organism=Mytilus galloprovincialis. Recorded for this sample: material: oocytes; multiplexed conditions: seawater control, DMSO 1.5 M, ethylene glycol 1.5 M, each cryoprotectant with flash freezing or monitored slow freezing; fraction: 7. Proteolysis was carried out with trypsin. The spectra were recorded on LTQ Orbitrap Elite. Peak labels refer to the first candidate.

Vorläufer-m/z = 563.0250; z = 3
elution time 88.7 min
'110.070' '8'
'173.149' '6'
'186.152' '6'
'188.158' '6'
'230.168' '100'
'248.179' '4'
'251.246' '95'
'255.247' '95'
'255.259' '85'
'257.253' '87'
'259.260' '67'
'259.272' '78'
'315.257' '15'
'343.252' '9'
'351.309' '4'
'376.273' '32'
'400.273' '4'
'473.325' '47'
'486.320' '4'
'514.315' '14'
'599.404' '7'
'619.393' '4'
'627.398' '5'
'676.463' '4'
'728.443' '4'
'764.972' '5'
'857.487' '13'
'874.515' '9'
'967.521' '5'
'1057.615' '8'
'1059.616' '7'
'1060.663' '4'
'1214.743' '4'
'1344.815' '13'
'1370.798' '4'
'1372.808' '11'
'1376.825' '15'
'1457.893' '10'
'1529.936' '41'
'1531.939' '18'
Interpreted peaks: y1 = 376.273; y2 = 473.325; y5 = 1060.663; y8 = 1344.815; b1 = 343.252; b2 = 400.273; b3 = 514.315; b4 = 627.398; b5 = 728.443; b6 = 857.487; b7 = 1214.743; a1 = 315.257; a3 = 486.320; a4 = 599.404; intact tag = 230.168
Rank 1: [TMT6plex]-IGNITEK[TMT6plex]PK[TMT6plex]
Probability correct: 0.99
Molecular formula: C68[13C]12H138N15[15N]3O20; Monoisotopic mass: 1686.0648 Da; Precursor mass error: -6.9 ppm; Intensity explained: 29%; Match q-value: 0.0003; From protein: Sulfite oxidase (MGAL_10B073929, A0A8B6CNQ4); Protein positions: 195-203; Protein's organism: Mytilus galloprovincialis; Stretches of unproven order: none